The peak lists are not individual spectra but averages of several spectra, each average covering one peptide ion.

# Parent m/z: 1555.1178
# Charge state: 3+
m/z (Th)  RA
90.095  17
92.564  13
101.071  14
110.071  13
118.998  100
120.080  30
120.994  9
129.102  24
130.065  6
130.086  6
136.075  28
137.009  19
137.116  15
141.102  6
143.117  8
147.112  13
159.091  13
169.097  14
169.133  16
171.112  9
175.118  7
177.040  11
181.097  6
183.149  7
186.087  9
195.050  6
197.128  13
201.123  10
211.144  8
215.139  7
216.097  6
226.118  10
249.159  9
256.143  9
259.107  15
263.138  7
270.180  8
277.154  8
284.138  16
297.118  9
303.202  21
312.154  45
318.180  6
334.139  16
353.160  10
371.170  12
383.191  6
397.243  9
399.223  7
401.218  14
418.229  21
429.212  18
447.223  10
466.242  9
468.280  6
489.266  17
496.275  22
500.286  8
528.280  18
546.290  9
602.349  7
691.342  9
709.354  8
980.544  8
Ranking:
1. EFGLVYLEGQQPWSLPVDIALPCATQNELDVDAAHQLIAN(deam)GVK: uncertain, 60%
Ions assigned:
  312.154 internal-PVD
  120.080 immonium F
  136.075 immonium Y
  129.102 y1-H2O
  496.275 internal-PVDIA
  418.229 y4
  303.202 y3
  429.212 b4-H2O
  528.280 b5-H2O
  489.266 y5
  334.139 b3
  259.107 b2-H2O
  101.071 immonium Q
  159.091 immonium W
  110.071 immonium H
  147.112 y1
  371.170 internal-PWS
  353.160 internal-PWS-H2O
  447.223 b4
  691.342 b6-H2O
  546.290 b5
  397.243 internal-SLPV
  709.354 b6
  270.180 internal-GLV
  980.544 y9
  399.223 internal-VDIA
  602.349 y6
  318.180 internal-FGL
  130.086 y1-NH3

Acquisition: The analysed material came from Escherichia coli. The spectra were recorded with HCD fragmentation.